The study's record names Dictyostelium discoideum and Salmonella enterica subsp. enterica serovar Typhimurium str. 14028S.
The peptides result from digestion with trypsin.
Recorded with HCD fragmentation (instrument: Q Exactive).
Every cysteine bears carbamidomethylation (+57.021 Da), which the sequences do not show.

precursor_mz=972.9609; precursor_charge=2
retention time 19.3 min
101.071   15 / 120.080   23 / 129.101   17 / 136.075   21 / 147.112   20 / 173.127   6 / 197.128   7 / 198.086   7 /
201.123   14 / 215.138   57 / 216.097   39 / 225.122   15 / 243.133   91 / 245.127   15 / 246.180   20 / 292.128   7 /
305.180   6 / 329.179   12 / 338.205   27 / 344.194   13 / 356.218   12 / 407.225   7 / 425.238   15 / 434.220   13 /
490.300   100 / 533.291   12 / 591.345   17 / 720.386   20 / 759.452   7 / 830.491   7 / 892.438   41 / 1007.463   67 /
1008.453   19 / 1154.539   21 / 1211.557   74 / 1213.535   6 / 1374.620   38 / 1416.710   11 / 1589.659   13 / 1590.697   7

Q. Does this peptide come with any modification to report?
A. Yes. On the peptide: deamidation on N9.

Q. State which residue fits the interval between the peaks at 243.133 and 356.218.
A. The gap amounts to 113.085; the matching residue is leucine or isoleucine (L/I) at residue mass 113.084.

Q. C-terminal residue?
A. It is lysine (K).

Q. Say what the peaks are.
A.
ion	m/z
y1	147.112
y2	246.180
y4	490.300
y5	591.345
y6	720.386
y8	892.438
y9	1007.463
y10	1154.539
y11	1211.557
y12	1374.620
b2	243.133
b3	356.218
y1-H2O	129.101
b2-H2O	225.122
b3-H2O	338.205
b4-H2O	425.238
a2	215.138
int LS-CO	173.127
int SQ-H2O	198.086
int LS	201.123
int SQ	216.097
int PF	245.127
int QY	292.128
int LSQ	329.179
int PFV	344.194
Imm-Q	101.071
Imm-F	120.080
Imm-Y	136.075

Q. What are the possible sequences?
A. ELLSQYGFN[Deamidated]GDETPFVK 0.99

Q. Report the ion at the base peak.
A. m/z 490.300 is labelled y4, which refers to the last 4 residues (PFVK), charge 1+.

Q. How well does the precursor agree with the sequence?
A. Computed m/z 972.9649, giving -4.1 ppm error.

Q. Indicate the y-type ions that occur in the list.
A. y1, y2, y4, y5, y6, y8, y9, y10, y11 and y12.

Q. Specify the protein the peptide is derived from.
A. Elongation factor Tu, mitochondrial (tufm, Q54HB2, Dictyostelium discoideum), residues 181 to 197.